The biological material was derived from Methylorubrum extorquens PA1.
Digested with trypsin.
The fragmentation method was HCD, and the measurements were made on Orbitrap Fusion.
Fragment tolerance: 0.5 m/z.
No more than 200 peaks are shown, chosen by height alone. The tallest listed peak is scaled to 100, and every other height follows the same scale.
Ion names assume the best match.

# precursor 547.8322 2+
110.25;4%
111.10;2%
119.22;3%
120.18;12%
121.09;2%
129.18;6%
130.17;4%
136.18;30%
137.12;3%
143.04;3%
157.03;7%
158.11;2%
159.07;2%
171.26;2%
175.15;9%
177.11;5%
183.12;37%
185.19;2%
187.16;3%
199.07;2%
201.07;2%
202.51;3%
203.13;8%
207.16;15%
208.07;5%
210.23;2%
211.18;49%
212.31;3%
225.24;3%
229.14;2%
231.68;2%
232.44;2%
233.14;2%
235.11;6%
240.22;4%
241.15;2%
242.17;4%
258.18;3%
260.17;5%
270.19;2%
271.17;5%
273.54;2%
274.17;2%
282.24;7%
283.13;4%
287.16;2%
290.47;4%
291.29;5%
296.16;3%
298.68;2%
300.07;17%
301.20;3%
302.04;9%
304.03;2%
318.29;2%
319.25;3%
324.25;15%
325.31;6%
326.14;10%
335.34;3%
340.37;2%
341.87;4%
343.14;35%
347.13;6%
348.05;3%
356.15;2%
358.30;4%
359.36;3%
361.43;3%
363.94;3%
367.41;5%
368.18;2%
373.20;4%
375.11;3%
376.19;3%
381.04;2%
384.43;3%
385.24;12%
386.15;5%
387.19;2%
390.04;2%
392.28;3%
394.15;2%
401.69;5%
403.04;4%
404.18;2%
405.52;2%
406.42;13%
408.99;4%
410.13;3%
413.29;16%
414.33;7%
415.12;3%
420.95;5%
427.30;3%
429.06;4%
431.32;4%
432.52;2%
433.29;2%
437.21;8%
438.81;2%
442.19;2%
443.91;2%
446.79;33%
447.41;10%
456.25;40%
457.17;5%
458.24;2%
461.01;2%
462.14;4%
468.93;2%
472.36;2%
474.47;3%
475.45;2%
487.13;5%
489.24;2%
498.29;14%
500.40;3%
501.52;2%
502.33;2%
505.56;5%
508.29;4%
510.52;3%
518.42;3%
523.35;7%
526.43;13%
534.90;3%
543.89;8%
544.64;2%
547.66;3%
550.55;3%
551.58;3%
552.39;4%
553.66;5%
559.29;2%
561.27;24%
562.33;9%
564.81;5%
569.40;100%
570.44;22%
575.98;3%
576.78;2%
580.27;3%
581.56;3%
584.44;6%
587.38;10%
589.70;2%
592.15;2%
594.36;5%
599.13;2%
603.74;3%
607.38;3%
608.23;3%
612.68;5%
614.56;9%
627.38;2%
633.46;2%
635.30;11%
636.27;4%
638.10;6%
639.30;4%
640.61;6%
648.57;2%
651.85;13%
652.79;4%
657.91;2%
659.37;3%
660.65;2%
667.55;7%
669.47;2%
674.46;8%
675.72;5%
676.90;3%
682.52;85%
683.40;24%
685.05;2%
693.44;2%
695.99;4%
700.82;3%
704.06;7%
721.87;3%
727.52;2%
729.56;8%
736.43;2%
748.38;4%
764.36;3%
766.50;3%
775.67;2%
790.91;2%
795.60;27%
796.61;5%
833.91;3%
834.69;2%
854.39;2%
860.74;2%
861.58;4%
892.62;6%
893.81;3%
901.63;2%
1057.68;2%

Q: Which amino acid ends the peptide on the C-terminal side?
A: Arginine (R)

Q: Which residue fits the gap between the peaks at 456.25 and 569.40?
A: The separation is 113.15, consistent with leucine or isoleucine (L/I) at residue mass 113.08.

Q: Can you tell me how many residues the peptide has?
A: It contains 10 residues.

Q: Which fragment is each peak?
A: y_1 or a_2 (175.15), b_2 (203.13), b_3 (300.07), y_3-NH3 (326.14), y_3 (343.14), a_4 (385.24), b_4 (413.29), y_8²⁺ (446.79), y_4 (456.25), y_4 isotope (457.17), a_5 (498.29), b_5 (526.43), y_5 (569.40), y_5 isotope (570.44), y_6 (682.52), y_6 isotope (683.40), y_7 (795.60), y_7 isotope (796.61)

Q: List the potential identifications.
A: SDPLILIPAR
Confidence: 0.99